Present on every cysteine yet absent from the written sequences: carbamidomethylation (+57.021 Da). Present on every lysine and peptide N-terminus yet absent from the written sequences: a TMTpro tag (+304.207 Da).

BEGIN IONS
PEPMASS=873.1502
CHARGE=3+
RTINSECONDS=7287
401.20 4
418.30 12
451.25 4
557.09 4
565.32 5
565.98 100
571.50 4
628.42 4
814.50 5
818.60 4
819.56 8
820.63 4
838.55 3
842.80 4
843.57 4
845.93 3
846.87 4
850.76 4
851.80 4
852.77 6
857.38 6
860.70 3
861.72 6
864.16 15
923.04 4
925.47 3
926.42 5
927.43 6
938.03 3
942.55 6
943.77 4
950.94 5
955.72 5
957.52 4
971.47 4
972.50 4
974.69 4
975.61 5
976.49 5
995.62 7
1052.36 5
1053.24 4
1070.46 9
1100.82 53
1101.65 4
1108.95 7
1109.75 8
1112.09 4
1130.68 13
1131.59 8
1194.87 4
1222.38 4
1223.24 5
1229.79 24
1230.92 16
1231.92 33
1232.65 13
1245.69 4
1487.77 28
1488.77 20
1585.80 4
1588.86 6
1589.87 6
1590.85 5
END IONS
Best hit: LPLWQQACADPSKIPER (99%)
Calculated mass: 2616.4343 Da | Mass error: -2.1 ppm | Share of listed intensity explained: 48% | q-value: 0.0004 | Protein match: BAR/IMD domain-containing adapter protein 2 (BAIAP2, Q9UQB8) | Species: Homo sapiens | Precursor neutral mass: 2616.429 Da | Order not fixed by the main ion series: P2-L3, A7-A9, P11-I14, P15-E16
Annotated peaks: y3+ at 401.20, b1+ at 418.30, y7++ at 565.98, b3+ at 628.42, b4+ at 814.50, y12++ at 838.55, b5+ at 942.55, y14++ at 995.62, b6+ at 1070.46, y16++ at 1100.82, y7+ at 1130.68, y7+ M+1 at 1131.59, b16++ at 1222.38, y8+ at 1245.69, b10+ at 1487.77, b10+ M+1 at 1488.77

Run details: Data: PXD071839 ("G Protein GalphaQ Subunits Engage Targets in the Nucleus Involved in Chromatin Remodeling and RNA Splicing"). Sample origin: Homo sapiens. The sample: strain: HEK293A; material: cells; extract: streptavidin pulldown of biotinylated proteins; multiplexed conditions: Galphaq(Q209L)-TurboID, Galphaq(wild type)-TurboID, TurboID-CaaX control. Enzyme used for proteolysis: trypsin. Tandem mass spectra were obtained on Orbitrap Fusion by means of CID fragmentation. Fragment tolerance: 0.5 m/z.